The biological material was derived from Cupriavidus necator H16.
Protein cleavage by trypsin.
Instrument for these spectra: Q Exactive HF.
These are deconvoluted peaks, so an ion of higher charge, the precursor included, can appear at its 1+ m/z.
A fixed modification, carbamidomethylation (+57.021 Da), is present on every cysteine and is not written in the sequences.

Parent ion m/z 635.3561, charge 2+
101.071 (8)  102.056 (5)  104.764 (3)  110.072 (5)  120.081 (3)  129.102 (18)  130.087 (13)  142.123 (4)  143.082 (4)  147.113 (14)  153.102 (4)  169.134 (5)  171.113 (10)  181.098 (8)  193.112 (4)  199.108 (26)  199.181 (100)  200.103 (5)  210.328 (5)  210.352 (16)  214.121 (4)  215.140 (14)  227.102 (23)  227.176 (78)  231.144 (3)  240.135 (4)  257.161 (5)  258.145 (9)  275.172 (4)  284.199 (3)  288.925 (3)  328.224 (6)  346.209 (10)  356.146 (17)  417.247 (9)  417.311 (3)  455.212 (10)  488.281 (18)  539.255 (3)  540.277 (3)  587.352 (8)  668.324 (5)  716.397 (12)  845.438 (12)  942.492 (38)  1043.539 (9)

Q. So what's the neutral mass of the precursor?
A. 1268.698 Da, obtained as 2 × (m/z − 1.00728).

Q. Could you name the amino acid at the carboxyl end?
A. Lysine, i.e. K.

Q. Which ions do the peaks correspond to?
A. 147.11 -> y1 +K, 275.17 -> y2 +Q, 346.21 -> y3 +A, 417.25 -> y4 +A, 488.28 -> y5 +A, 587.35 -> y6 +V, 716.40 -> y7 +Q[Deamidated], 845.44 -> y8 +E, 942.49 -> y9 +P, 1043.54 -> y10 +T, 227.18 -> b2 +IL, 328.22 -> b3 +T, 129.10 -> y1-H2O, 130.09 -> y1-NH3, 257.16 -> y2-H2O, 258.15 -> y2-NH3, 199.18 -> a2, 143.08 -> internal AA, 171.11 -> internal VA, 181.10 -> internal TP-H2O, 199.11 -> internal TP, 200.10 -> internal AQ, 215.14 -> internal LT, 227.10 -> internal PE, 356.15 -> internal PEQ[Deamidated], 455.21 -> internal PEQ[Deamidated]V, 101.07 -> immonium Q, 102.06 -> immonium E

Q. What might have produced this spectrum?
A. ILTPEQ[Deamidated]VAAAQK (prob. 99%)

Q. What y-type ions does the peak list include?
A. y1, y2, y3, y4, y5, y6, y7, y8, y9 and y10.

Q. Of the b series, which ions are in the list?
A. b2 and b3.

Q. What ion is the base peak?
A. m/z 199.181 is labelled a2, which refers to the first 2 residues (IL), charge 1+, minus CO.

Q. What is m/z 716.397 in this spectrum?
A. m/z: 716.397 | Ion: y7 | Description: the last 7 residues (QVAAAQK), charge 1+